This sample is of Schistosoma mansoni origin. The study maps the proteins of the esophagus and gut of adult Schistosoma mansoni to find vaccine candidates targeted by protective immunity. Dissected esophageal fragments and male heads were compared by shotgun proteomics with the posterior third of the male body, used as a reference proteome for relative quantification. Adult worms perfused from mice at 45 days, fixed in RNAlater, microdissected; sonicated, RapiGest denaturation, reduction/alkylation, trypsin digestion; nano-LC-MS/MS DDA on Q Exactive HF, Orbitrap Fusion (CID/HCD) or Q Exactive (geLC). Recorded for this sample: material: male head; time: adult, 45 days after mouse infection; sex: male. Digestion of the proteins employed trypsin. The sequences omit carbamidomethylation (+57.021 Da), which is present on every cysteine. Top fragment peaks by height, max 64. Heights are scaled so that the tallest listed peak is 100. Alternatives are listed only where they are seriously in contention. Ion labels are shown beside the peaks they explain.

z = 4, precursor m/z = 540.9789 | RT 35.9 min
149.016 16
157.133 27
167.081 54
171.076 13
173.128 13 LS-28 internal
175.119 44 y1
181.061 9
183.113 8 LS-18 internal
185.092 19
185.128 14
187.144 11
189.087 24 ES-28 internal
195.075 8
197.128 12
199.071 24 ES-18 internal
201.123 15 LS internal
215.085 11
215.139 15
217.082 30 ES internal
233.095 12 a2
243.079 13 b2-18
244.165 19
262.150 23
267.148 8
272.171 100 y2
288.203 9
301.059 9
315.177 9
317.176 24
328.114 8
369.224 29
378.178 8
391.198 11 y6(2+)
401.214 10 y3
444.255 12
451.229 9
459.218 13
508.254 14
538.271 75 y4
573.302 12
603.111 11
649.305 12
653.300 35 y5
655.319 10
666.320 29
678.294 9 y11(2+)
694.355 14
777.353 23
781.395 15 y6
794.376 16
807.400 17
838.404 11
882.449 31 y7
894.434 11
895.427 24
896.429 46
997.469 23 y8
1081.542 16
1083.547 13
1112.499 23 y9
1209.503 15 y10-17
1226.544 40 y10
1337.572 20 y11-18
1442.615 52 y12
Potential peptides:
1) EMESELSENDDTKDHEPR, 99%
Formula: C85H133N25O39S; Error: -2.2 ppm; Backbone bonds with an ion: 12 of 17; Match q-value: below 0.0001; Protein: dTMP kinase (C4PXA6); Position in protein: 178-195; Observed mass: 2159.886 Da; Order not fixed by the main ion series: E1-L6